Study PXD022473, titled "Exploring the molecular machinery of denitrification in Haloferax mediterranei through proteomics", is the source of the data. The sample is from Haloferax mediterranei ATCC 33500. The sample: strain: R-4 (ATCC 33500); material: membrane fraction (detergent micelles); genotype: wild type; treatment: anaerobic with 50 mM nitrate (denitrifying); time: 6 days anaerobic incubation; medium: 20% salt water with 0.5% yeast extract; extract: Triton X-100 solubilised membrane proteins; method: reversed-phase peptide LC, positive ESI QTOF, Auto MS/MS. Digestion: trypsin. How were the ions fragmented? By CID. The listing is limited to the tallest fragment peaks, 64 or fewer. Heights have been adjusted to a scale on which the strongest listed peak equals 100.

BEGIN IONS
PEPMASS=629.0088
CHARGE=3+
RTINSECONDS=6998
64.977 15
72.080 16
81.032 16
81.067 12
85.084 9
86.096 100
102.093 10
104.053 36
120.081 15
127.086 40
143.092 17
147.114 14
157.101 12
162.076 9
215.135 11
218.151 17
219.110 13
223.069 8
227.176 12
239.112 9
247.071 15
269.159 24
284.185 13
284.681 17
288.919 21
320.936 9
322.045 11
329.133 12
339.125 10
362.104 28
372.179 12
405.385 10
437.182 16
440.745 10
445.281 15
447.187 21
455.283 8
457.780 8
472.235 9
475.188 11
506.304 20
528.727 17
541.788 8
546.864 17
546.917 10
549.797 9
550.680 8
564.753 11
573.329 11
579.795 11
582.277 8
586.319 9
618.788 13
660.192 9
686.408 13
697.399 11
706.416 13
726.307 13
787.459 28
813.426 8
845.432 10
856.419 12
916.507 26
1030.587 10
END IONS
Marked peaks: y1 +K (147.114), y2 +A (218.151), y4 +QV (445.281), y5 +Q (573.329), y6 +L (686.408), y7 +T (787.459), y8 +E (916.507), b2 +MD (247.071), b3 +D (362.104), b4 +L (475.188), b6^2+ +PK(carb) (372.179), b7 +L (856.419), y9-H2O^2+ (506.304), y12-NH3^2+ (697.399), b6-NH3 (726.307), LI internal (227.176), PK(carb) internal (269.159), V immonium (72.080), L/I immonium (86.096), M immonium (104.053)
Call: MDDLPK(carb)LIETLQQVAK (90%)
Elemental formula: C82H141N21O27S; Precursor mass error: +1.0 ppm; Explained intensity: 44%; Measured neutral mass: 1884.005 Da